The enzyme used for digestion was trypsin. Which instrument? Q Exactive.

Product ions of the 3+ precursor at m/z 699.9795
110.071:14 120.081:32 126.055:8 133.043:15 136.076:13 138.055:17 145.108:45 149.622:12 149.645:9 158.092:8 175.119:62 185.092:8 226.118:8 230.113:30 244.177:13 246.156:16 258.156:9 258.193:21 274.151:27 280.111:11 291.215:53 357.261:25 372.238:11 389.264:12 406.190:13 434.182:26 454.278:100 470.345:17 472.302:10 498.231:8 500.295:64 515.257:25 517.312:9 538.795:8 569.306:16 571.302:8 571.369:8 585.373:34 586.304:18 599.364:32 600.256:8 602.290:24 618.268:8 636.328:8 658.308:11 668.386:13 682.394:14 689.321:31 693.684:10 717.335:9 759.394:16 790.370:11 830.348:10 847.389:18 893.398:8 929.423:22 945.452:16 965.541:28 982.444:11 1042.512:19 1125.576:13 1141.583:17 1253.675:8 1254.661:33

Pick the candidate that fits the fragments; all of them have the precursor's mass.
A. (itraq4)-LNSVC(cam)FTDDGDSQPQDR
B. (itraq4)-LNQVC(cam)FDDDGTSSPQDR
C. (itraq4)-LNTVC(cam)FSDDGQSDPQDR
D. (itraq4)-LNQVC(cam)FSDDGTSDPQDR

Candidate B. Totals of matched b and y ions: 4 for A, 11 for B, 4 for C and 7 for D.

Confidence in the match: 99%
Assignments:
120.081,imm(F)
133.043,imm(C(cam))
145.108,tag ion
158.092,y1-NH3
175.119,y1
258.193,b1
372.238,b2
472.302,a3
498.231,y4-NH3
500.295,b3
515.257,y4
571.369,a4
599.364,b4
602.290,y5
689.321,y6
759.394,b5
790.370,y7
847.389,y8